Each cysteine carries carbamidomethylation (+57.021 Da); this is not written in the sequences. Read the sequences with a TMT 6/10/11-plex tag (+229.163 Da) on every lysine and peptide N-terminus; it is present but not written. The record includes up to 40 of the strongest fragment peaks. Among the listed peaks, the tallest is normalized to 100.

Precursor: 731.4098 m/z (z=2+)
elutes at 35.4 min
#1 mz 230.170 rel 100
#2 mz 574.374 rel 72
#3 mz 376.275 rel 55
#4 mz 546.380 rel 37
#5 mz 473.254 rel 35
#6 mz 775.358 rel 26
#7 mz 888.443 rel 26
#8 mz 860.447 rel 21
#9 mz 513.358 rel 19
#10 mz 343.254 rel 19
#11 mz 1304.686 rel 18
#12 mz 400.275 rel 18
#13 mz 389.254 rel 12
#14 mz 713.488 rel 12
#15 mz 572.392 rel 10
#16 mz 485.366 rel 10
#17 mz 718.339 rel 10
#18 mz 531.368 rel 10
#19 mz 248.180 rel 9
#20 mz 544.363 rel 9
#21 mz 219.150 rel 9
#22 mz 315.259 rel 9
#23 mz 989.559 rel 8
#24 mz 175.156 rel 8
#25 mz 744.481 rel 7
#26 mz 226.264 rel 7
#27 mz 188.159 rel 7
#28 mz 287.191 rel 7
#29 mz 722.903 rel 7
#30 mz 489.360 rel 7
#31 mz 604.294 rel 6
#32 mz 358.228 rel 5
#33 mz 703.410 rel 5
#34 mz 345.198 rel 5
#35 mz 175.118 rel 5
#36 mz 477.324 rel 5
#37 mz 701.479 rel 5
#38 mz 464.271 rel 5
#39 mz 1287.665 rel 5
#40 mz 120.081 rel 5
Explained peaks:
m/z 230.170: intact tag
m/z 287.191: b1
m/z 358.228: b2
m/z 376.275: y1
m/z 473.254: b3
m/z 477.324: y2
m/z 574.374: y3
m/z 604.294: b4
m/z 718.339: b5
m/z 744.481: y5
m/z 775.358: b6
m/z 860.447: a7
m/z 888.443: b7
m/z 989.559: y7
Assignment: GADMNGLPTK (confident)
Modifications: only the fixed ones
Monoisotopic mass: 1460.8063 Da
Precursor error: -0.9 ppm
Taxon: Homo sapiens
Observed mass: 1460.805 Da

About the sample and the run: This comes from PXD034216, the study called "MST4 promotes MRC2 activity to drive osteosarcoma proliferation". The sample under study is from Homo sapiens. Recorded for this sample: strain: SaOS-2; material: osteosarcoma cells; tmt mix: MST4 overexpression and empty vector control, three replicates each. Enzyme used for proteolysis: trypsin. Instrument and fragmentation method: Orbitrap Fusion, HCD.